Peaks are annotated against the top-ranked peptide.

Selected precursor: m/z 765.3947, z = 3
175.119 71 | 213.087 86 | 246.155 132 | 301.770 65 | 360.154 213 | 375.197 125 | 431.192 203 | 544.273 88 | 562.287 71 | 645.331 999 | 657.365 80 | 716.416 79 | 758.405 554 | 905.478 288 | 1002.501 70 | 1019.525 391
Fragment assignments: 175.119: y1 +R, 246.155: y2 +A, 375.197: y3 +E, 645.331: y6 +GNV, 758.405: y7 +I, 905.478: y8 +F, 1019.525: y9 +N, 562.287: b5, 1002.501: y9-NH3, 213.087: b2-H2O, 360.154: b3-H2O, 431.192: b4-H2O, 544.273: b5-H2O, 657.365: b6-H2O
Best match: ETFALLAADETLNFIGNVEAR [0.90]
Mods: none | Bonds covered: 8 of 20 | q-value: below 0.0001 | Source protein: Phosphate acyltransferase (plsX, Q8DWL9) | Position in protein: 191-211 | Taxon: Streptococcus mutans | Measured neutral mass: 2293.162 Da | Order taken from the database: E1-L5, L6-L12, G16-V18

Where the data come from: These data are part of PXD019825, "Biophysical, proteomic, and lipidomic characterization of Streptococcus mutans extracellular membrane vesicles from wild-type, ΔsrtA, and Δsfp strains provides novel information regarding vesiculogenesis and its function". Organism: Streptococcus mutans serotype C. The peptides result from digestion with trypsin. Tandem mass spectra were obtained on Q Exactive HF.